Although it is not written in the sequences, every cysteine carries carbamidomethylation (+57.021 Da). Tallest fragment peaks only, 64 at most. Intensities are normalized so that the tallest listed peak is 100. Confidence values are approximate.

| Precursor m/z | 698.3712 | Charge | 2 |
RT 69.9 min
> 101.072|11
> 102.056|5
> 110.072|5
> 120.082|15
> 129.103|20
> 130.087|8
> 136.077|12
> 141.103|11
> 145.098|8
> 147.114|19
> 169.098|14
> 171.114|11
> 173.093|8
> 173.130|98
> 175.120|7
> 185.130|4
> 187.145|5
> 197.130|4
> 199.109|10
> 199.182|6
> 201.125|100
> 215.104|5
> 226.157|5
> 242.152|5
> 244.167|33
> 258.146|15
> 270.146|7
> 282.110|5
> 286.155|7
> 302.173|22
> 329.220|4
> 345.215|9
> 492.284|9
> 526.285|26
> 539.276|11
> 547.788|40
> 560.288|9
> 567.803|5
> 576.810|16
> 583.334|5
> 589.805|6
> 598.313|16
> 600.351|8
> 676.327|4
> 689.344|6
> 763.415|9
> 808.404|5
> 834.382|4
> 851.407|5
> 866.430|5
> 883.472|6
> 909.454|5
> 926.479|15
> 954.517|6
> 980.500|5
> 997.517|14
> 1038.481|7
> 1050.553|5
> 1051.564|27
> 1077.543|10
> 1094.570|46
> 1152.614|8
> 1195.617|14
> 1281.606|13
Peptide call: TVTPAYN[+0.9840]RFTPK (near certain, 98%)
Modifications: deamidation on N7 | Formula: C64H98N16O19 | Calculated mass: 1394.7194 Da | Precursor error: +6.0 ppm | Matched intensity: 68% | Protein: Tight junction protein 1 (TJP1, Q07157) | Measured neutral mass: 1394.728 Da | Residues whose order the peaks leave open: T1-V2, N7-R8
Assigned peaks: 120.082 imm. F; 129.103 y1-H2O; 130.087 y1-NH3; 136.077 imm. Y; 141.103 PA-CO internal; 147.114 y1; 169.098 PA internal; 171.114 TP-CO internal; 173.130 a2; 199.109 TP internal; 201.125 b2; 226.157 y2-H2O; 244.167 y2; 270.146 TPA internal; 302.173 b3; 345.215 y3; 492.284 y4; 539.276 y9-NH3++; 547.788 y9++; 589.805 y10-NH3++; 598.313 y10++; 763.415 y6; 909.454 y7-NH3; 926.479 y7; 997.517 y8; 1077.543 y9-NH3; 1094.570 y9; 1195.617 y10

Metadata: The sample was sourced from Homo sapiens. The sample: material: saliva; clinical group: healthy; fraction: 2. enzyme=trypsin. Peptides were fragmented with HCD.